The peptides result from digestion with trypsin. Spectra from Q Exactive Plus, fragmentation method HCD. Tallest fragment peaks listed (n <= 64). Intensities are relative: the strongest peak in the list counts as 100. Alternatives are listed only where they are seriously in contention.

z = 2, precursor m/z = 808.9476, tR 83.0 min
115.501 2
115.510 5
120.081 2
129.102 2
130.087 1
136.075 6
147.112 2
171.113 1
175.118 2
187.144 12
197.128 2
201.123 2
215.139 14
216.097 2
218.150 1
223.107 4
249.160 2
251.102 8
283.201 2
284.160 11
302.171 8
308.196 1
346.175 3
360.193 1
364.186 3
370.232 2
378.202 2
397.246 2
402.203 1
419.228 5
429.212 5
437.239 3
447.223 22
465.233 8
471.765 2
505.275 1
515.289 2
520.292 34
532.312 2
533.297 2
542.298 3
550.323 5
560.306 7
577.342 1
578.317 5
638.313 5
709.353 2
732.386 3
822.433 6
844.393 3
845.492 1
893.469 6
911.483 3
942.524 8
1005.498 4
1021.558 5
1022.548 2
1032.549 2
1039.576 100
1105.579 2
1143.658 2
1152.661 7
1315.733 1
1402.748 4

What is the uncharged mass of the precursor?
It is 1615.881 Da, since (m/z − 1.00728) × 2 gives that value.

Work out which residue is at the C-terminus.
That is lysine (K).

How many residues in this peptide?
Residues: 15.

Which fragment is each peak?
mz,ion
147.112,y1 +K
218.150,y2 +A
732.386,y7
942.524,y9 +PL
471.765,y9²⁺
1039.576,y10 +P
520.292,y10²⁺
1152.661,y11 +L
1315.733,y12 +Y
1402.748,y13 +S
215.139,b2 +TL
302.171,b3 +S
465.233,b4 +Y
578.317,b5 +L
129.102,y1-H2O
130.087,y1-NH3
201.123,y2-NH3
1021.558,y10-H2O
1022.548,y10-NH3
197.128,b2-H2O
284.160,b3-H2O
447.223,b4-H2O
560.306,b5-H2O
187.144,a2
437.239,a4
550.323,a5
216.097,int SQ
223.107,int SY-CO
251.102,int SY
308.196,int LPP
346.175,int LSY-H2O
364.186,int LSY
638.313,int PPLSQD
136.075,imm. Y

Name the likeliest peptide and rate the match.
TLSYLPPLSQDALAK (0.99)

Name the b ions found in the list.
b2, b3, b4 and b5.